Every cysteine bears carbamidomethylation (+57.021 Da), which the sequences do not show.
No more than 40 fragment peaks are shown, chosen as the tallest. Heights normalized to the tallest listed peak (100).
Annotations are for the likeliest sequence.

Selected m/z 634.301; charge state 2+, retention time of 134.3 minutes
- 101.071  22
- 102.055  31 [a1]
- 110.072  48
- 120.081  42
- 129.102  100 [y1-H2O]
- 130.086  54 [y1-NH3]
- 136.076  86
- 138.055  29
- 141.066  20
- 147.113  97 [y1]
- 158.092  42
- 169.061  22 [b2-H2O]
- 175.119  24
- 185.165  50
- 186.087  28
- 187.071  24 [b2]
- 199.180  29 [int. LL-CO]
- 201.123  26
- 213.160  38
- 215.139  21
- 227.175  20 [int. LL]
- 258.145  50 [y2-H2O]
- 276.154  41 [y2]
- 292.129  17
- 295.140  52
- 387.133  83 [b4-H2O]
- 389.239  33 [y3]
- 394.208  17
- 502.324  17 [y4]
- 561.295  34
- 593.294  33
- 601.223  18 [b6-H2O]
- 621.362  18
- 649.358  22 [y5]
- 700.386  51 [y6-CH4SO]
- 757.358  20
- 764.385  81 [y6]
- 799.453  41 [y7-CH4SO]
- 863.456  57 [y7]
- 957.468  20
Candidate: EGAM[+15.9949]VDM[+15.9949]LLEK (confidence 99%)
Modifications: oxidation on M4 and oxidation on M7 | Elemental formula: C52H90N12O20S2 | Matched intensity: 56% | Precursor neutral mass: 1266.587 Da | Stretches of unproven order: E1-G2, A3-M4

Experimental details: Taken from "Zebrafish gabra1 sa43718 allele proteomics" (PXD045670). Species sampled: Danio rerio. Digestion protease: trypsin. The peptides were measured on Q Exactive.